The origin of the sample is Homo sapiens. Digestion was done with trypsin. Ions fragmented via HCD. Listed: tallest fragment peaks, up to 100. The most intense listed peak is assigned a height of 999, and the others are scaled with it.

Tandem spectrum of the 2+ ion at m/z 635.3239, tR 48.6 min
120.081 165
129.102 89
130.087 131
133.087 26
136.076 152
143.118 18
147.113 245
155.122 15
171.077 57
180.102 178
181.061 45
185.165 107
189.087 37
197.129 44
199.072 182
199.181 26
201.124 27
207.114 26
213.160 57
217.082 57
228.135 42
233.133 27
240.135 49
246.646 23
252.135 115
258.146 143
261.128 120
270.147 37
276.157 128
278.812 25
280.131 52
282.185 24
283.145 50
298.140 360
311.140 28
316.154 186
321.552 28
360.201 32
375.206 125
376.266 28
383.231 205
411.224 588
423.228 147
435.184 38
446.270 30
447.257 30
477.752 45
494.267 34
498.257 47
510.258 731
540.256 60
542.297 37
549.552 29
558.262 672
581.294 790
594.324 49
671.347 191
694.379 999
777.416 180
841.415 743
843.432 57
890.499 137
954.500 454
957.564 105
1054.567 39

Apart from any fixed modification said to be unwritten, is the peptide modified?
Yes, it is modified: oxidation on M5.

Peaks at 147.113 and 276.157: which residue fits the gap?
The spacing of 129.044 matches glutamate (E), whose residue mass is 129.043.

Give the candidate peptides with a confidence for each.
ESVLM(+15.99)LASFEK, 99%

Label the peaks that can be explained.
y6 694.379; y5 581.294; y7 841.415; y4 510.258; b5-H2O 558.262; b4-H2O 411.224; y8 954.500; b3-H2O 298.140; y1 147.113; b6-H2O 671.347; b3 316.154; b2-H2O 199.072; y7-CH4SO 777.416; immonium F 120.081; y3 423.228; y2-H2O 258.146; y8-CH4SO 890.499; y1-NH3 130.087; y2 276.157; int LM(+15.99) 261.128; int VL-CO 185.165; y1-H2O 129.102; int VL 213.160; b2 217.082; y8²⁺ 477.752; a2 189.087; int LM(+15.99)-CO 233.133